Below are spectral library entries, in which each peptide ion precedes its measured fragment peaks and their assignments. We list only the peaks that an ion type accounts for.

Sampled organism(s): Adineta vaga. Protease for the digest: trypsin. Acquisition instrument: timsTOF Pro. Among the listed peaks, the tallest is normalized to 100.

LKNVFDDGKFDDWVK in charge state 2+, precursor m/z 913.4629
(356.232,37) (b3)
(432.264,63) (y3)
(602.375,49) (b5)
(717.396,70) (b6)
(791.381,45) (y6-H2O)
(792.868,45) (y13++)
(793.374,70) (y13++ iso1)
(832.426,41) (b7)
(840.418,29) (b14++)
(904.954,100) (precursor-NH3++)
(1109.525,33) (y9)
(1110.522,34) (y9 iso1)
(1371.619,29) (y11)
Certainty: secure, 99%

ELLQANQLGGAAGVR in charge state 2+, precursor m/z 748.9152
(243.135,15) (b2)
(331.207,11) (y3)
(338.208,10) (b3-H2O)
(355.235,9) (internal LLQ)
(356.220,12) (b3)
(402.248,9) (y4)
(466.265,12) (b4-H2O)
(484.278,15) (b4)
(530.304,15) (y6)
(537.306,10) (b5-H2O)
(555.310,18) (b5)
(562.802,11) (y12-NH3++)
(571.311,17) (y12++)
(587.327,100) (y7)
(627.853,13) (y13++)
(669.359,11) (b6)
(700.409,61) (y8)
(779.406,11) (b7-H2O)
(780.385,10) (b7-NH3)
(828.468,43) (y9)
(910.501,7) (b8)
(925.483,8) (y10-NH3)
(942.513,57) (y10)
(1013.547,65) (y11)
(1124.586,7) (y12-NH3)
(1141.608,25) (y12)
Certainty: secure, 99%

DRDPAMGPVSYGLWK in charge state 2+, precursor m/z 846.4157
(333.192,82) (y2)
(387.164,94) (b3)
(503.304,45) (y4)
(666.360,35) (y5)
(686.292,69) (b6)
(753.395,61) (y6)
(773.372,38) (b14++)
(788.903,100) (y14++)
(837.906,64) (precursor-NH3++)
(838.411,94) (precursor-NH3++ iso1)
(939.427,42) (b9)
(1006.531,40) (y9)
(1026.464,23) (b10)
(1246.555,31) (b12)
(1359.629,68) (b13)
Certainty: secure, 99%

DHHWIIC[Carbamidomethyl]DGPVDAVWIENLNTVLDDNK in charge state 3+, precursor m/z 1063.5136
(491.210,63) (y4)
(604.300,100) (y5)
(689.318,14) (b5)
(703.362,42) (y6)
(723.319,22) (b12++)
(758.835,85) (b13++)
(802.397,20) (b6)
(804.410,14) (y7)
(808.375,89) (b14++)
(901.412,41) (b15++)
(918.454,69) (y8)
(957.951,32) (b16++)
(958.455,43) (b16++ iso1)
(1022.469,16) (b17++)
(1031.535,16) (y9)
(1057.510,18) (precursor-H2O+++)
(1136.036,14) (b19++)
(1243.585,15) (b21++)
(1274.624,28) (y11)
Certainty: secure, 99%